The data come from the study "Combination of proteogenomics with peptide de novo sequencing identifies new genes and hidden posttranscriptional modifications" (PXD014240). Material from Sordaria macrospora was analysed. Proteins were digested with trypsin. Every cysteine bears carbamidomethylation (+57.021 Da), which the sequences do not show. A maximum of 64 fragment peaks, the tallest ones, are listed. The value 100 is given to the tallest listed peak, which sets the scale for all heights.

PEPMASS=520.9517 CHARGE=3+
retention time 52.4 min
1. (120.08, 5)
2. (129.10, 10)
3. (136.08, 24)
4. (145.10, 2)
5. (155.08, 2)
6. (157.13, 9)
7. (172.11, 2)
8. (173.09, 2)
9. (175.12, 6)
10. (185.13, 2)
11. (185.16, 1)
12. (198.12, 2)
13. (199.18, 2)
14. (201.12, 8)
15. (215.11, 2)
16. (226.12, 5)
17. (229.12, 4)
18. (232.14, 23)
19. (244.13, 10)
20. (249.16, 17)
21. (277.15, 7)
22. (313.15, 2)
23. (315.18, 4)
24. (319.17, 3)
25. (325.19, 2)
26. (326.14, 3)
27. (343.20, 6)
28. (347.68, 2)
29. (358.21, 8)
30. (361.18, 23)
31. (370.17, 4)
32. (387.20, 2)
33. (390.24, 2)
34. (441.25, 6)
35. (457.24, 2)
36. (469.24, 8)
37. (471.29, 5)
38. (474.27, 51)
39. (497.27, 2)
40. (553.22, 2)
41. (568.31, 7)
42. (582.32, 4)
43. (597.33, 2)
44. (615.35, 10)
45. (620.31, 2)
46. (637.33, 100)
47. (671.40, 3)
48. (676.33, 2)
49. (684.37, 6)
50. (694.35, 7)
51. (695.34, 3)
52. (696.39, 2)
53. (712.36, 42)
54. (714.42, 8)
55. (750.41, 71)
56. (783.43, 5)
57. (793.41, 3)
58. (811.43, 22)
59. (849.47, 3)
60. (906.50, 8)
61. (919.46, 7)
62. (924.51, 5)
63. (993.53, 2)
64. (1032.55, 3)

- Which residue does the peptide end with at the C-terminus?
  Arginine [R].

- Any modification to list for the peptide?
  Yes, the peptide bears deamidation on N1.

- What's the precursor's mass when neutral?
  1559.833 Da, found by subtracting 1.00728 from the m/z and multiplying the difference by 3.

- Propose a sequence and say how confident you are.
  N[Deamidated]KVPGASGVLYLEGR (almost certain)

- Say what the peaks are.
  136.08: immonium Y, 155.08: int. PG, 175.12: y1, 215.11: y2-17, 226.12: b2-18, 232.14: y2, 244.13: b2, 249.16: int. LY-28, 277.15: int. LY, 313.15: int. PGAS, 319.17: y5^2+, 325.19: b3-18, 343.20: b3, 347.68: b8-18^2+, 361.18: y3, 370.17: int. PGASG, 390.24: int. LYL, 457.24: y4-17, 469.24: int. PGASGV, 474.27: y4, 497.27: b5, 568.31: b6, 620.31: y5-17, 637.33: y5, 694.35: b8-18, 695.34: b8-17, 712.36: b8, 750.41: y6, 783.43: a9, 793.41: b9-18, 811.43: b9, 849.47: y7, 906.50: y8, 924.51: b10, 993.53: y9

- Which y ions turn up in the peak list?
  y1, y2, y3, y4, y5, y6, y7, y8 and y9.

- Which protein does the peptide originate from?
  Xaa-Pro aminopeptidase (SMACR_04549, A0A8S8ZHE1), residues 61 to 75.

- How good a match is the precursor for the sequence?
  A theoretical m/z of 520.9509 puts the error at +1.6 ppm.

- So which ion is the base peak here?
  Peak m/z 637.33 -> y5: the last 5 residues (YLEGR), charge 1+.